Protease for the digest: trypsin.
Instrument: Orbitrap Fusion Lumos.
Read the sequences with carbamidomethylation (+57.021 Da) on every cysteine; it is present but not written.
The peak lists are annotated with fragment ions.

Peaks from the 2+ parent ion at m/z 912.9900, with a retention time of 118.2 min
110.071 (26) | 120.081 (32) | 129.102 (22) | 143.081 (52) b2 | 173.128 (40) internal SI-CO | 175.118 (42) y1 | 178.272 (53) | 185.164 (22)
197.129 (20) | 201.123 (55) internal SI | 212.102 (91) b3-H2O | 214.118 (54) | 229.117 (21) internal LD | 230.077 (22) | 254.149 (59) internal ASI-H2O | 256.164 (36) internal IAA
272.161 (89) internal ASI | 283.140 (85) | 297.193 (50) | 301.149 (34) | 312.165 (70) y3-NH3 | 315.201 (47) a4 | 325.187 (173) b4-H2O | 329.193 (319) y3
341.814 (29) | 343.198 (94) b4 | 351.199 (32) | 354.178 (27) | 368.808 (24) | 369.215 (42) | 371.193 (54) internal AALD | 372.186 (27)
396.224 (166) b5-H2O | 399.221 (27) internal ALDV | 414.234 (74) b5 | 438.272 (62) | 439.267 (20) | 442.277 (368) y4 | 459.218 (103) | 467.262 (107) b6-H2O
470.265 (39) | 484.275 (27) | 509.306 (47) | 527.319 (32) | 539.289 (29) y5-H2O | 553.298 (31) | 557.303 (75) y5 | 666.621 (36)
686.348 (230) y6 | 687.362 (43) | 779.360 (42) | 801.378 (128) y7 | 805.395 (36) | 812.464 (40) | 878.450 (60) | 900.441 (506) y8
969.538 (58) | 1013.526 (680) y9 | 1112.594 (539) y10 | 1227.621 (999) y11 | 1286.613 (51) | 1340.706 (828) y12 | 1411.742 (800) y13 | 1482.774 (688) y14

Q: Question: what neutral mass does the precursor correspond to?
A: By the relation M = (m/z − 1.00728) × 2, M is 1823.965 Da.

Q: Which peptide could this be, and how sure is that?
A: AASIAALDVIVDEDLPGR (high)

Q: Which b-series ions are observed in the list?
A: b2, b4 and b5.